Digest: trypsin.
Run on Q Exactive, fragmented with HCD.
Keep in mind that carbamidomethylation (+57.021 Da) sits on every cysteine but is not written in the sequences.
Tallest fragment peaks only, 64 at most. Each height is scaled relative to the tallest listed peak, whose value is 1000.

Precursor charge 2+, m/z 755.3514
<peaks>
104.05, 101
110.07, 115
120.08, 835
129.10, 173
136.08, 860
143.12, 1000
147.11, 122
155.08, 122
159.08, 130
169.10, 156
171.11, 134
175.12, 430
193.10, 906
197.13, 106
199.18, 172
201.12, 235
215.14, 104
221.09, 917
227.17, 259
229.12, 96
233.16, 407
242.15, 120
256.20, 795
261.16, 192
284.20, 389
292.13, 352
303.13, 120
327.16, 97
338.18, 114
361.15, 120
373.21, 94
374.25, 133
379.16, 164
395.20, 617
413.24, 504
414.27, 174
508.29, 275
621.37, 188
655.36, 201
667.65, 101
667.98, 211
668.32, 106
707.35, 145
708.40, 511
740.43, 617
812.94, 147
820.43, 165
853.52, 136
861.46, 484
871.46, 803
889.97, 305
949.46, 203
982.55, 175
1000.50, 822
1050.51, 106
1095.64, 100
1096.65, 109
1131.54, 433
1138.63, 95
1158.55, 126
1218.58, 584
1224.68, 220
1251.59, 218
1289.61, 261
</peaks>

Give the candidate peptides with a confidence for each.
GYASMEYSLIGYR - very high

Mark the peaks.
mz,ion
104.05,Imm-M
136.08,Imm-Y
143.12,int(IG-28)
159.08,int(AS)
171.11,int(IG)
175.12,y1
193.10,a2
199.18,int(LI-28)
201.12,int(SL)
221.09,b2
227.17,int(LI)
284.20,int(LIG)
292.13,b3
338.18,y2
361.15,b4-18
379.16,b4
395.20,y3
508.29,y4
621.37,y5
708.40,y6
871.46,y7
1000.50,y8
1131.54,y9
1218.58,y10
1289.61,y11

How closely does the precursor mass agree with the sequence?
m/z calculated: 755.3558. Resulting error: -5.8 ppm.